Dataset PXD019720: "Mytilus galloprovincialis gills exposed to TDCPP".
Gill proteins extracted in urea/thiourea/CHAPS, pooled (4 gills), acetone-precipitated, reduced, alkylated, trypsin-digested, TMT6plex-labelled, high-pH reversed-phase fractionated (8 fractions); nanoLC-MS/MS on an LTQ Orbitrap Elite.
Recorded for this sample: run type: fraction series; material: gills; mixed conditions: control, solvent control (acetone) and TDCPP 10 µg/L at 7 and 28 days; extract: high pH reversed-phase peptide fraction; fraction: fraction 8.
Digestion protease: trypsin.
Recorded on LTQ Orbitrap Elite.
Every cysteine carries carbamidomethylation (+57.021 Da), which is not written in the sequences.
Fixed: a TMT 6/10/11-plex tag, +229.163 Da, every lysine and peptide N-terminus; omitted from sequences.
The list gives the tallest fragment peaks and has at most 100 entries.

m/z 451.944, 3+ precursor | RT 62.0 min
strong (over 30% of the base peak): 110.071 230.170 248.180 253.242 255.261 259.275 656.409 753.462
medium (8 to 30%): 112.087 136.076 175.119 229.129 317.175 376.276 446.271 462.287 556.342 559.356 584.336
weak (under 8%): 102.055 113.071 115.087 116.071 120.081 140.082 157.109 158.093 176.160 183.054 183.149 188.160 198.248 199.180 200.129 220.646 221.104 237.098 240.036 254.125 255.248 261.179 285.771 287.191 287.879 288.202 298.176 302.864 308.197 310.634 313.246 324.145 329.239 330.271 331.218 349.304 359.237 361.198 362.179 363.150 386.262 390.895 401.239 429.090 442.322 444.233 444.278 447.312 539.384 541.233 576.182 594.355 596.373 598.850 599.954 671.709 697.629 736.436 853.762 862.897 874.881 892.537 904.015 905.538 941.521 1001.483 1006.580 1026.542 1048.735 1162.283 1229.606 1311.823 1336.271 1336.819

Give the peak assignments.
112.087 R-NH3 immonium
157.109 y1-H2O
158.093 y1-NH3
175.119 y1
229.129 y2-NH3
230.170 tag ion
298.176 internal PLS
308.197 internal PPL
331.218 b1
359.237 y3
446.271 y4
559.356 y5
584.336 b3-NH3
656.409 y6
736.436 y7-NH3
753.462 y7
892.537 y8-NH3
1006.580 y9-NH3

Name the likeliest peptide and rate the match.
1. TNRPPLSLAR (almost certain)

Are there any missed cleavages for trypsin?
Count: 0.